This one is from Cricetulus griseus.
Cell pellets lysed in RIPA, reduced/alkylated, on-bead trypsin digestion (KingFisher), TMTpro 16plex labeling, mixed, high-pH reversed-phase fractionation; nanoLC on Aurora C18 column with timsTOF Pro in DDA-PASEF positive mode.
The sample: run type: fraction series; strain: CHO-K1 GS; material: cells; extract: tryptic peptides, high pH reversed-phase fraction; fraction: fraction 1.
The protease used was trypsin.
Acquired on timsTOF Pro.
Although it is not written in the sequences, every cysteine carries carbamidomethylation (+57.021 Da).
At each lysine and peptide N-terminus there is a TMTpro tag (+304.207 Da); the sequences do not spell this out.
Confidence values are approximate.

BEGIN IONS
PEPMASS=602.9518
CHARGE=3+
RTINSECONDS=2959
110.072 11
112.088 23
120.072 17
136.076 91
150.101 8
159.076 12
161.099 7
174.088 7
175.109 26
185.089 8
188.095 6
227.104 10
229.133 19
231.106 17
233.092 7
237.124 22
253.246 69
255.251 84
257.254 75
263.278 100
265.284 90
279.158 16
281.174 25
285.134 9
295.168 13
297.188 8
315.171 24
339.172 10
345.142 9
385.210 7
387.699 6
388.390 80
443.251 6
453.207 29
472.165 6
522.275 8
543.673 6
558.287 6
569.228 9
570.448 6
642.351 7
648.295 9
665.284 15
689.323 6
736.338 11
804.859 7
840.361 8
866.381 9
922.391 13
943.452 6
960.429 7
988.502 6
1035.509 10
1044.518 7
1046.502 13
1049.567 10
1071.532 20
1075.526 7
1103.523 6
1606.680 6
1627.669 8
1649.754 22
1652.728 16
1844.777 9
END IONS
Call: RYTCGEAPDYDR (0.90)
Molecular formula: C70[13C]7H116N20[15N]2O26S
Precursor mass error: +0.5 ppm
Cleavages seen: 4 of 11
Measured neutral mass: 1805.834 Da
Residues the ladder does not order: R1-C4, G5-E6, P8-D9, Y10-R12
Labelled peaks: y3+ at 453.207, y3++ at 227.104, y5+ at 665.284, y6+ at 736.338, y8+ at 922.391, b6+ at 1071.532, imm R-NH3 at 112.088, imm Y at 136.076